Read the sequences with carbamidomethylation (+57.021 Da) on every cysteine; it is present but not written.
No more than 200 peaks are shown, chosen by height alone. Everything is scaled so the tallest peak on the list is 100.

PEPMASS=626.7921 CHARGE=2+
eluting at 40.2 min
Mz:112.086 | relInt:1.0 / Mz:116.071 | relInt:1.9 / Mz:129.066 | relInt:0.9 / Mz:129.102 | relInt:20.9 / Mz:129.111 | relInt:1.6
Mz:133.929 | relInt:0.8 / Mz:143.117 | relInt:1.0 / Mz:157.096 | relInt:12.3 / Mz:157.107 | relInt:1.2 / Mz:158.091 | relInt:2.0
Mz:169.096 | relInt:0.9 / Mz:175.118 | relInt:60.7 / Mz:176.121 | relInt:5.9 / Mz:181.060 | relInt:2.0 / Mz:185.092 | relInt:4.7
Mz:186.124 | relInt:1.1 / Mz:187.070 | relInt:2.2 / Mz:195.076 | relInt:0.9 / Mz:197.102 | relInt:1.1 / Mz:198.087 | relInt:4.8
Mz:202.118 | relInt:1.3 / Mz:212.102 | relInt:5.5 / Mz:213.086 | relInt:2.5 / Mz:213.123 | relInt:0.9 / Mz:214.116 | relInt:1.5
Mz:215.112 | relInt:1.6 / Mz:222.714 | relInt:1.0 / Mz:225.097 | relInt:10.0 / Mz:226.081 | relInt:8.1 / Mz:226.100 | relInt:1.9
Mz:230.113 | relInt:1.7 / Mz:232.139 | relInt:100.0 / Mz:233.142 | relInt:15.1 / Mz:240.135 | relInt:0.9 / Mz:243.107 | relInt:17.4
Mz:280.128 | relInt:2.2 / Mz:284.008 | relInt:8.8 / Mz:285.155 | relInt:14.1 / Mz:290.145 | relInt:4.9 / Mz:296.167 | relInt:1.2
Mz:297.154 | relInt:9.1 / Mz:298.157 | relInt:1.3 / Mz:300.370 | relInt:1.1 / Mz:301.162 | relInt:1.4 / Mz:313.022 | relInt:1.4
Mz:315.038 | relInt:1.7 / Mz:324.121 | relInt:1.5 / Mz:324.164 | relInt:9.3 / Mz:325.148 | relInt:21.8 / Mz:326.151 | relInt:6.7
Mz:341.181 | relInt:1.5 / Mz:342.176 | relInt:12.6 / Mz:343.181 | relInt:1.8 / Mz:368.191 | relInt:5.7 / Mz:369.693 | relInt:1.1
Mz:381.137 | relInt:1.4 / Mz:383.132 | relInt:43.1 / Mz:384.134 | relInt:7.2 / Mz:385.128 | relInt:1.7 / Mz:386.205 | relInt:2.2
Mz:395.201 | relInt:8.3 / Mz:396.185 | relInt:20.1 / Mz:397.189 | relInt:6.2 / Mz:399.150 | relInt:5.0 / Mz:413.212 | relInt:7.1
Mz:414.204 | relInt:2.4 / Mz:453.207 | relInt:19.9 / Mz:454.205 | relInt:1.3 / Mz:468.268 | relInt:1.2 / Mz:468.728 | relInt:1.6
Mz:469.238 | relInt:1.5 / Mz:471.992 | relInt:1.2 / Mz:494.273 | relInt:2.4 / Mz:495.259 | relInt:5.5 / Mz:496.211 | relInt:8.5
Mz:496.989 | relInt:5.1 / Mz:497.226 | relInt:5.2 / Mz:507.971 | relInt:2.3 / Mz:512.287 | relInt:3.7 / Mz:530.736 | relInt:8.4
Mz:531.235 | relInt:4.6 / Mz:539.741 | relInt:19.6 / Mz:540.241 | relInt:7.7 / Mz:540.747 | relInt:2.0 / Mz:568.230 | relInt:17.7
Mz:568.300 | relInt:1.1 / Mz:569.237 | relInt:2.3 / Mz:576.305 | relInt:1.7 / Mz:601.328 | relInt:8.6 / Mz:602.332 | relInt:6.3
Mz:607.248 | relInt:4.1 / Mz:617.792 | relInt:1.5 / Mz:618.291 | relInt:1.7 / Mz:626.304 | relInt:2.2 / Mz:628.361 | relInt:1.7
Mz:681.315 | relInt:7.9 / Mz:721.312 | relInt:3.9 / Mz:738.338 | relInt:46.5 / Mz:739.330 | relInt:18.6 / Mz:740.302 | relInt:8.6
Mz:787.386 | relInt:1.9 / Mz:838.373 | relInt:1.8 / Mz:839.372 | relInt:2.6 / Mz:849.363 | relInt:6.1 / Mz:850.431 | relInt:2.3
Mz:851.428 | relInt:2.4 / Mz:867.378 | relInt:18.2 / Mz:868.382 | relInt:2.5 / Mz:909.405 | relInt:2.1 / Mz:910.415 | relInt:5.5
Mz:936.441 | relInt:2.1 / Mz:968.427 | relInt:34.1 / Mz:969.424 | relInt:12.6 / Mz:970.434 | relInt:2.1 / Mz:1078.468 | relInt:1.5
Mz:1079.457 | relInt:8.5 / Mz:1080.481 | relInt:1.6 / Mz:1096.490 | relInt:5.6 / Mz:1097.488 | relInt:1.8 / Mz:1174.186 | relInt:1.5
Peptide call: GVQTEGLDYDR
Confidence in the match: almost certain, 99%
Modifications: none
Precursor mass error: -2.8 ppm
Share of listed intensity explained: 43%
Backbone bonds with an ion: 9 of 10
Species: Homo sapiens
Identified fragments:
112.09  immonium R-NH3
129.10  a2
157.10  b2
157.11  y1-H2O
158.09  y1-NH3
175.12  y1
176.12  y1 iso1
187.07  internal-EG
202.12  internal-QT-CO
212.10  internal-QT-H2O
230.11  internal-QT
285.16  b3
290.15  y2
368.19  b4-H2O
386.21  b4
453.21  y3
497.23  b5-H2O
539.74  y9-H2O^2
540.24  y9-H2O^2 iso1
540.75  y9-H2O^2 iso2
568.23  y4
569.24  y4 iso1
617.79  p-H2O^2
618.29  p-H2O^2 iso1
681.32  y5
721.31  y6-NH3
738.34  y6
849.36  y7-H2O
867.38  y7
868.38  y7 iso1
968.43  y8
969.42  y8 iso1
970.43  y8 iso2
1078.47  b10
1079.46  y9-NH3
1096.49  y9
1097.49  y9 iso1

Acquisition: The material is from Homo sapiens. Precursors were fragmented using HCD.